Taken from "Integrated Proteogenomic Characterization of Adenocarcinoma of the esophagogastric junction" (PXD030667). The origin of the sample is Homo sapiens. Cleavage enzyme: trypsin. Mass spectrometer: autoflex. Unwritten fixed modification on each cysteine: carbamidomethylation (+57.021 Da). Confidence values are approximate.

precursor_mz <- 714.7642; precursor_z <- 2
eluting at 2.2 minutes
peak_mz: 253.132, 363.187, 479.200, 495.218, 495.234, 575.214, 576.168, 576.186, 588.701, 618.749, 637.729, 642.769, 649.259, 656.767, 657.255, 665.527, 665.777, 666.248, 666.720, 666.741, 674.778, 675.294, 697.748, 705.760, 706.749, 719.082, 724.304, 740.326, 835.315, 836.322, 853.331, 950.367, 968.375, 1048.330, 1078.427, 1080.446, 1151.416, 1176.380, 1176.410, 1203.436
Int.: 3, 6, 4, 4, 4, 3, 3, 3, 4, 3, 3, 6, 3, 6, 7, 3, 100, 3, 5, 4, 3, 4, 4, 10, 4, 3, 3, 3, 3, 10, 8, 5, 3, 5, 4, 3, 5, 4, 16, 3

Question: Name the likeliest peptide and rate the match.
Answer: RHS[Phospho]DENDGGQPH, 0.99

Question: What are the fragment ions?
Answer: y2 (253.132), y5 (495.234), y7 (724.304), y8 (853.331), y9 (968.375), b4 (576.186), b9 (1048.330), b10 (1176.410), b10++ (588.701), b3-H3PO4 (363.187), b7-H3PO4 (836.322), b9-H3PO4 (950.367), b10-H3PO4 (1078.427), p-H3PO4++ (665.777), p-H2O++ (705.760)